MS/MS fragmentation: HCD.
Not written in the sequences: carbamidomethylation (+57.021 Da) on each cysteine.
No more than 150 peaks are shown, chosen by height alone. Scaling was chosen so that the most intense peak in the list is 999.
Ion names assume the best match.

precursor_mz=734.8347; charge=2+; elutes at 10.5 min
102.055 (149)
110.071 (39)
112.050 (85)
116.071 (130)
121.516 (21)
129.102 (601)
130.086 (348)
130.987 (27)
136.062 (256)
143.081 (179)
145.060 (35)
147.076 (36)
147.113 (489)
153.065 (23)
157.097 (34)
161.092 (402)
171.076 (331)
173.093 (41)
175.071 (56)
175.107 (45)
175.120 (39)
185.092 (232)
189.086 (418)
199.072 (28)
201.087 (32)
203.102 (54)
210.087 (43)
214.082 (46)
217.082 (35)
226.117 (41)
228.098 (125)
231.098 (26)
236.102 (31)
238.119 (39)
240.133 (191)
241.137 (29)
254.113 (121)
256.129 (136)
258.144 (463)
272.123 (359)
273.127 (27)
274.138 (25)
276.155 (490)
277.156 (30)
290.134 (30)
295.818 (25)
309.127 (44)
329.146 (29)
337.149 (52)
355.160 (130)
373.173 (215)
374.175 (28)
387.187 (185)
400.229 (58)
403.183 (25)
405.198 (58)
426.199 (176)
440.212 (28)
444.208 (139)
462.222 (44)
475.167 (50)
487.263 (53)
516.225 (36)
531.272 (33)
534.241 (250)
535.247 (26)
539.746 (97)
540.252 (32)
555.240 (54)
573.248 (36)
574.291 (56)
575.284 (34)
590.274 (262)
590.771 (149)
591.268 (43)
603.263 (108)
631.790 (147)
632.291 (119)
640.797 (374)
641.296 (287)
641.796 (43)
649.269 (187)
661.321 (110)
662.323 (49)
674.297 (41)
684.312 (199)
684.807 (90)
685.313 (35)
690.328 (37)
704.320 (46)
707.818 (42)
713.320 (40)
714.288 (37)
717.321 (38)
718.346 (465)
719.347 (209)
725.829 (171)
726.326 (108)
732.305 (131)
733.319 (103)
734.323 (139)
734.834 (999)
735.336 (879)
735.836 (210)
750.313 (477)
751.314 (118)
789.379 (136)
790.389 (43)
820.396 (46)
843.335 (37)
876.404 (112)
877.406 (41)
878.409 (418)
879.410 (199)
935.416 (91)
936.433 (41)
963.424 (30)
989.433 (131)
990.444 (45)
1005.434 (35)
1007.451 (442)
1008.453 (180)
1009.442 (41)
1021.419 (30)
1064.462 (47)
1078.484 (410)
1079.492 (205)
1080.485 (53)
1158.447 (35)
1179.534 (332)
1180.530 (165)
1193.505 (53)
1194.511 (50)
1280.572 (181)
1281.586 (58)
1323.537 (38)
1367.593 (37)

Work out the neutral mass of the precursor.
1467.655 Da, obtained as 2 × (m/z − 1.00728).

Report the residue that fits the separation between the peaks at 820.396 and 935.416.
Between the peaks lies a gap of 115.020, matching aspartate (D), for which the residue mass is 115.027.

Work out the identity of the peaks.
147.113 (y1 +K), 276.155 (y2 +E), 405.198 (y3 +E), 534.241 (y4 +E), 649.269 (y5 +D), 750.313 (y6 +T), 878.409 (y7 +K), 1007.451 (y8 +E), 1078.484 (y9 +A), 539.746 (y9(2+)), 1179.534 (y10 +T), 590.274 (y10(2+)), 1280.572 (y11 +T), 640.797 (y11(2+)), 1367.593 (y12 +S), 684.312 (y12(2+)), 189.086 (b2 +TS), 290.134 (b3 +T), 462.222 (b5 +TA), 820.396 (b8 +EKT), 935.416 (b9 +D), 1064.462 (b10 +E), 1193.505 (b11 +E), 129.102 (y1-H2O), 130.086 (y1-NH3), 258.144 (y2-H2O), 387.187 (y3-H2O), 516.225 (y4-H2O), 732.305 (y6-H2O), 989.433 (y8-H2O), 631.790 (y11-H2O(2+)), 171.076 (b2-H2O), 272.123 (b3-H2O), 373.173 (b4-H2O), 444.208 (b5-H2O), 573.248 (b6-H2O), 161.092 (a2), 725.829 (parent-H2O(2+)), 734.834 (parent(2+)), 173.093 (internal TA), 175.107 (internal TT-CO), 185.092 (internal TT-H2O), 199.072 (internal TD-H2O), 201.087 (internal AE), 203.102 (internal TT), 217.082 (internal TD), 256.129 (internal TTA-H2O), 274.138 (internal TTA), 403.183 (internal TTAE), 475.167 (internal TDEE), 102.055 (Imm-E), 273.127 (b3-H2O isotope), 277.156 (y2 isotope), 374.175 (b4-H2O isotope), 535.247 (y4 isotope), 540.252 (y9(2+) isotope), 590.771 (y10(2+) isotope), 591.268 (y10(2+) 2nd isotope), 632.291 (y11-H2O(2+) isotope), 641.296 (y11(2+) isotope), 641.796 (y11(2+) 2nd isotope), 684.807 (y12(2+) isotope), 685.313 (y12(2+) 2nd isotope), 726.326 (parent-H2O(2+) isotope), 735.336 (parent(2+) isotope), 735.836 (parent(2+) 2nd isotope), 751.314 (y6 isotope), 879.410 (y7 isotope), 990.444 (y8-H2O isotope), 1008.453 (y8 isotope), 1079.492 (y9 isotope), 1080.485 (y9 2nd isotope), 1180.530 (y10 isotope), 1194.511 (b11 isotope), 1281.586 (y11 isotope)

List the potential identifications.
TSTTAEKTDEEEK
How sure: very strong, 99%
Competing matches: nothing close

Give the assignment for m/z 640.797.
m/z: 640.797 | Ion: y11(2+) | Description: the last 11 residues (TTAEKTDEEEK), charge 2+